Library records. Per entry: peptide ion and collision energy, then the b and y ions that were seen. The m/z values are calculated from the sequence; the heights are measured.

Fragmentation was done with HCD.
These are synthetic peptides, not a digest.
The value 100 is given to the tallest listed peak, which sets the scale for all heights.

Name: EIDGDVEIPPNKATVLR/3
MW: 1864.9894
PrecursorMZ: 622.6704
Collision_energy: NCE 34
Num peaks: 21
175.119 11 y1
243.134 5 b2
288.203 1 y2
449.777 13 y8²⁺
488.319 3 y4
498.303 100 y9²⁺
554.846 6 y10²⁺
559.356 5 y5
619.367 2 y11²⁺
629.278 1 b6
668.901 6 y12²⁺
687.451 2 y6
726.414 4 y13²⁺
754.925 3 y14²⁺
801.494 3 y7
812.439 9 y15²⁺
846.446 3 b16²⁺
898.547 15 y8
995.600 52 y9
1108.684 3 y10
1237.726 2 y11

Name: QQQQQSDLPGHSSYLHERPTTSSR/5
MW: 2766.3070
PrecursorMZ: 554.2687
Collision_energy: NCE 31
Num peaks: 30
175.119 5 y1
257.124 14 b2
357.516 3 y9³⁺
385.183 8 b3
402.720 3 y7²⁺
467.241 6 y8²⁺
507.587 2 y13³⁺
513.242 5 b4
535.771 14 y9²⁺
553.273 31 y14³⁺
572.280 18 y15³⁺
604.631 100 y16³⁺
624.292 8 b11²⁺
641.300 4 b5
642.326 15 y17³⁺
648.331 3 y6
673.844 5 y11²⁺
680.668 7 y18³⁺
709.679 14 y19³⁺
711.324 2 b13²⁺
717.360 16 y12²⁺
752.365 3 y20³⁺
760.876 30 y13²⁺
792.856 2 b14²⁺
829.406 5 y14²⁺
843.359 5 b7
849.398 2 b15²⁺
857.916 9 y15²⁺
906.443 15 y16²⁺
956.443 1 b8

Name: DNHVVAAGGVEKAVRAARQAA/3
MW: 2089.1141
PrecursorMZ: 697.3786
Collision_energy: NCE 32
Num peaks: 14
161.092 1 y2
367.136 39 b3
466.204 19 b4
521.317 4 y10²⁺
565.273 8 b5
636.310 3 b6
663.884 2 y13²⁺
692.394 19 y14²⁺
707.347 1 b7
727.913 22 y15²⁺
763.432 44 y16²⁺
812.966 100 y17²⁺
862.500 35 y18²⁺
931.029 3 y19²⁺

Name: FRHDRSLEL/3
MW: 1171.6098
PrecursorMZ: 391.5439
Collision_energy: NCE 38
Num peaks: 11
132.102 66 y1
221.121 5 b3²⁺
278.635 6 b4²⁺
304.177 24 b2
356.686 100 b5²⁺
400.202 59 b6²⁺
441.236 8 b3
456.744 18 b7²⁺
521.265 11 b8²⁺
556.263 46 b4
732.389 2 y6

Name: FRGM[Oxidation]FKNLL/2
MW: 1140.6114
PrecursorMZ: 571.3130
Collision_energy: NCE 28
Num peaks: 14
132.102 2 y1
245.186 16 y2
304.177 5 b2
359.229 4 y3
392.202 18 b6²⁺
449.224 70 b7²⁺
487.324 3 y4
505.766 100 b8²⁺
508.234 7 b4
634.392 2 y5
655.302 18 b5
783.397 40 b6
838.449 2 y7
897.440 12 b7

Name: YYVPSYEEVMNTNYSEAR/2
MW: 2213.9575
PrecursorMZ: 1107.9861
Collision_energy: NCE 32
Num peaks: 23
175.119 8 y1
246.156 15 y2
327.134 100 b2
375.199 4 y3
426.202 7 b3
462.231 14 y4
523.255 1 b4
625.294 9 y5
739.337 14 y6
773.350 2 b6
840.385 21 y7
895.388 29 y15²⁺
944.923 6 y16²⁺
954.428 42 y8
1031.436 2 b8
1085.468 67 y9
1184.536 33 y10
1313.579 32 y11
1442.622 24 y12
1605.685 11 y13
1692.717 10 y14
1789.770 46 y15
1888.838 2 y16

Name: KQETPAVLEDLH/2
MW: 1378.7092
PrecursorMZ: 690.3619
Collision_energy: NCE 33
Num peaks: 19
156.077 100 y1
257.161 9 b2
269.161 30 y2
384.188 13 y3
386.203 7 b3
447.240 3 y8²⁺
487.251 8 b4
513.230 10 y4
626.314 17 y5
655.341 3 b6
725.383 4 y6
754.409 7 b7
796.420 2 y7
867.493 2 b8
893.473 19 y8
994.520 4 y9
1111.563 7 b10
1123.563 5 y10
1224.647 3 b11

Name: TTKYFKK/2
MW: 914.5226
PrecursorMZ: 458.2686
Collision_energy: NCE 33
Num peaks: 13
147.113 94 y1
203.103 29 b2
275.208 47 y2
331.198 12 b3
357.221 22 y5²⁺
407.745 26 y6²⁺
422.276 45 y3
494.261 34 b4
585.340 100 y4
641.329 9 b5
713.434 68 y5
769.424 6 b6
814.482 19 y6

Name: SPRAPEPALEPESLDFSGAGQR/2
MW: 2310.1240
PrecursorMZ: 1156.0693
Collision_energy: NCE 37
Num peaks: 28
175.119 22 y1
185.092 5 b2
303.178 3 y2
341.193 29 b3
360.199 4 y3
412.230 17 b4
431.236 4 y4
488.258 8 y5
575.290 7 y6
638.326 41 b6
722.358 100 y7
806.416 6 b8
837.385 8 y8
919.500 10 b9
950.469 7 y9
1037.501 18 y10
1048.542 39 b10
1064.027 8 y20²⁺
1069.013 5 b21²⁺
1112.553 4 y21²⁺
1263.596 45 y12
1274.638 7 b12
1392.639 8 y13
1505.723 5 y14
1589.781 29 b15
1673.813 28 y16
1899.908 10 y18
1970.945 5 y19

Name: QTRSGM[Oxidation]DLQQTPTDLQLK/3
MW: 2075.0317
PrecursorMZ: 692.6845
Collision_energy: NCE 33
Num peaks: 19
147.113 13 y1
230.114 4 b2
260.197 11 y2
388.255 4 y3
396.669 19 b7²⁺
407.737 26 y7²⁺
453.211 4 b8²⁺
501.340 13 y4
517.240 11 b9²⁺
616.366 6 y5
677.304 11 b6
717.414 13 y6
792.331 58 b7
814.467 100 y7
905.415 47 b8
915.515 32 y8
1033.473 26 b9
1043.573 6 y9
1161.532 4 b10

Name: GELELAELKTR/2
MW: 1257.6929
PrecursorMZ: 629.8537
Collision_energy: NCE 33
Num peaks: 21
175.119 12 y1
187.071 43 b2
276.167 12 y2
300.155 40 b3
323.698 1 y5²⁺
359.216 5 y6²⁺
404.262 15 y3
415.758 20 y7²⁺
429.198 26 b4
480.280 16 y8²⁺
517.346 27 y4
536.822 35 y9²⁺
542.282 4 b5
601.343 3 y10²⁺
613.319 3 b6
646.388 44 y5
717.425 100 y6
742.362 3 b7
830.509 76 y7
959.552 45 y8
1072.636 13 y9

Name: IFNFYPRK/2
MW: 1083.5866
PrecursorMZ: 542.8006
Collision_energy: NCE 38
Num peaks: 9
147.113 64 y1
261.160 24 b2
375.203 9 b3
400.267 30 y3
412.724 6 y6²⁺
563.330 40 y4
710.398 48 y5
824.441 100 y6
971.510 48 y7

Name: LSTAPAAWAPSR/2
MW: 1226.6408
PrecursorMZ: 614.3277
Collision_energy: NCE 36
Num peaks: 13
175.119 4 y1
201.123 6 b2
302.171 3 b3
359.204 12 y3
428.227 12 y8²⁺
430.241 16 y4
616.320 20 y5
687.357 22 y6
758.394 19 y7
855.447 100 y8
926.484 10 y9
1027.532 8 y10
1114.564 6 y11